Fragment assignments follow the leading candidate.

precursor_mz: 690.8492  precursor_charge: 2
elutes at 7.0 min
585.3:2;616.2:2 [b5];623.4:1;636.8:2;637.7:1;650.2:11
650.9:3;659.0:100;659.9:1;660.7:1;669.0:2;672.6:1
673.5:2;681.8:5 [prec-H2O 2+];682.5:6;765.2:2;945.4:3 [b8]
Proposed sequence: RTKTEISEM[Oxidation]NR
Assignment confidence: about even
Alternative assignments: nothing close

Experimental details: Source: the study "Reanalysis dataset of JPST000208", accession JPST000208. Material from Homo sapiens was analysed. The digesting enzyme was trypsin. MS/MS acquired on LTQ Orbitrap Velos. Fragment m/z values are accurate only to about 0.5.